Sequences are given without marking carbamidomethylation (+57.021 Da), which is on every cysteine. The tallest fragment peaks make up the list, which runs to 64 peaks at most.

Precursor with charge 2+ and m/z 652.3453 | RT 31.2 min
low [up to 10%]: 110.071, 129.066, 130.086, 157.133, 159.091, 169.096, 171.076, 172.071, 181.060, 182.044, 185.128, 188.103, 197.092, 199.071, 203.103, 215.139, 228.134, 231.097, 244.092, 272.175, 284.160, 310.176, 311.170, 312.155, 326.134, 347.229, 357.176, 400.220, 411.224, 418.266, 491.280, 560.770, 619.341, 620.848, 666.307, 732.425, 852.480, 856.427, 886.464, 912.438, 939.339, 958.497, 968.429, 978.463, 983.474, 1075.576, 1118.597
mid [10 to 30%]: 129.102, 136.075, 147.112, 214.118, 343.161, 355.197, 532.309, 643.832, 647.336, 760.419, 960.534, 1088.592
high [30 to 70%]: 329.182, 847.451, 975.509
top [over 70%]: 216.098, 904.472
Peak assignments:
147.112,y1
347.229,y3
418.266,y4
532.309,y5
647.336,y6
760.419,y7
847.451,y8
904.472,y9
975.509,y10
1088.592,y11
216.098,b2
329.182,b3
400.220,b4
129.102,y1-18
130.086,y1-17
886.464,y9-18
199.071,b2-17
311.170,b3-18
312.155,b3-17
188.103,a2
643.832,prec-17^2+
129.066,AG internal
157.133,LA-28 internal
185.128,LA internal
228.134,NL internal
343.161,IDN internal
Peptide: TNLAGSIDNATVK
Confidence in the match: 99%
Modified residues: none
Molecular formula: C54H94N16O21
Calculated monoisotopic mass: 1302.6779 Da
Error: -1.5 ppm
Backbone bonds with an ion: 10 of 12
Observed mass: 1302.676 Da
Cleavage: one end was not made by the enzyme

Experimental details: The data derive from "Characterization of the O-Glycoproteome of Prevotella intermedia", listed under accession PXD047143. The sample was sourced from Prevotella intermedia ATCC 25611 = DSM 20706. Experimental condition: strain: ATCC 25611. The proteins underwent trypsin digestion. The data come from Orbitrap Fusion Lumos.